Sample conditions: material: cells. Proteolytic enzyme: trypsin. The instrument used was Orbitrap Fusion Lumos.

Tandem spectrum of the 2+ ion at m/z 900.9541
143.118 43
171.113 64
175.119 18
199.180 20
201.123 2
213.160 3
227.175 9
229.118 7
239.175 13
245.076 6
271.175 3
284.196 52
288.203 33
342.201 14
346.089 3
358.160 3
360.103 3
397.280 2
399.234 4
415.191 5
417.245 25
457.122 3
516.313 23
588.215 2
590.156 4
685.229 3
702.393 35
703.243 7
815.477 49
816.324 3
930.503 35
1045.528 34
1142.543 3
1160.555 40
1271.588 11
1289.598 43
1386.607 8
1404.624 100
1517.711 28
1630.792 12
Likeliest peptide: AVLLDEDDDLWVELR - confident
Calculated mass: 1799.8941 Da; Mass error: -0.3 ppm; Intensity explained: 95%; Bond coverage: 13 of 14; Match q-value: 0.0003; Precursor neutral mass: 1799.894 Da; Order not shown by the fragments: A1-V2
Peak labels: 1404.624 y11+ | 171.113 b2+ | 284.196 b3+ | 815.477 y6+ | 1289.598 y10+ | 143.118 a2+ | 1160.555 y9+ | 702.393 y5+ | 930.503 y7+ | 1045.528 y8+ | 288.203 y2+ | 1517.711 y12+ | 417.245 y3+ | 516.313 y4+ | 199.180 int. LL-CO | 175.119 y1+ | 342.201 int. LLD | 1630.792 y13+ | 1271.588 y10-H2O+ | 227.175 int. LL | 1386.607 y11-H2O+ | 229.118 int. LD | 245.076 int. DE | 399.234 y3-H2O+ | 1142.543 y9-H2O+ | 213.160 int. VL | 360.103 int. DED | 346.089 int. DDD | 271.175 y2-NH3+ | 358.160 int. LDE | 201.123 int. LD-CO | 397.280 b4+